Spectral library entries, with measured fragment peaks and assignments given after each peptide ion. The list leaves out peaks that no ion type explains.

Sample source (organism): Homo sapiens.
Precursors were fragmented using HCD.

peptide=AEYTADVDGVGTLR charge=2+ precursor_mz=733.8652
<peaks>
1266.640: 26 y12
1248.625: 4 y12-H2O
1103.577: 72 y11
1085.564: 4 y11-H2O
1002.528: 94 y10
931.491: 100 y9
913.480: 2 y9-H2O
816.464: 48 y8
717.394: 71 y7
699.378: 2 y7-H2O
651.268: 6 b6
633.261: 4 b6-H2O
625.322: 6 y12-H2O++ 13C
624.822: 5 y12-H2O++
602.367: 80 y6
545.349: 7 y5
536.241: 2 b5
518.229: 8 b5-H2O
465.203: 11 b4
451.185: 12 int(YTAD)
447.190: 13 b4-H2O
446.276: 32 y4
429.247: 2 y4-NH3
389.253: 5 y3
364.153: 16 b3
336.157: 4 a3
288.206: 4 y2
288.122: 10 int(TAD)
272.127: 2 int(VDG)
265.120: 23 int(YT)
247.110: 15 int(YT-H2O)
237.125: 19 int(YT-CO)
201.088: 49 b2
187.073: 2 int(AD)
175.120: 12 y1
173.093: 33 a2
136.077: 69 Imm-Y
</peaks>
Chance of being right: 0.99

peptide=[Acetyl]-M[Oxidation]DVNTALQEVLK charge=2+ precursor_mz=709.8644
<peaks>
1229.668: 11 y11
1015.576: 30 y9
998.559: 8 y9-NH3
901.534: 10 y8
800.485: 13 y7
739.360: 2 b7-CH4SO
729.451: 14 y6
672.261: 6 b6-H2O
616.367: 8 y5
601.228: 7 b5-H2O
598.359: 2 y5-H2O
499.286: 1 y9-H2O++
488.308: 9 y4
404.147: 11 b3
376.154: 11 a3
371.195: 3 int(LQE)
359.264: 7 y3
357.175: 4 int(QEV)
340.150: 1 b3-CH4SO
329.144: 2 int(DVN)
305.080: 55 b2
287.134: 1 int(NTA)
287.070: 2 b2-H2O
260.196: 11 y2
258.108: 4 int(QE)
241.081: 5 b2-CH4SO
216.097: 8 int(NT)
215.102: 4 int(DV)
190.053: 100 b1
187.107: 25 int(DV-CO)
162.058: 7 a1
147.113: 13 y1
130.086: 7 y1-NH3
129.102: 11 y1-H2O
101.071: 2 Imm-Q
</peaks>
Chance of being right: 0.99

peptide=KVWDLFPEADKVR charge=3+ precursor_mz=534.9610
<peaks>
1074.597: 4 y9
961.515: 10 y8
814.444: 100 y7
789.432: 30 b6
761.434: 5 a6
737.891: 9 y12++
717.390: 21 y6
688.356: 25 y11++
679.845: 5 y11-NH3++
642.364: 37 b5
595.315: 6 y10++
588.349: 33 y5
562.269: 6 int(WDLF)
537.802: 5 y9++
529.283: 21 b4
517.313: 13 y4
511.268: 6 b4-H2O
481.261: 12 y8++
415.199: 18 int(WDL)
407.726: 85 y7++
402.284: 15 y3
401.184: 11 int(VWD)
302.115: 13 int(WD)
294.678: 7 y5++
286.156: 10 int(VW)
274.189: 5 y2
258.163: 10 int(VW-CO)
229.119: 9 int(DL)
227.103: 10 int(PE)
211.145: 4 b2-NH3
201.124: 6 int(DL-CO)
199.108: 7 int(PE-CO)
175.120: 12 y1
159.092: 8 Imm-W
120.082: 68 Imm-F
</peaks>
Chance of being right: 0.99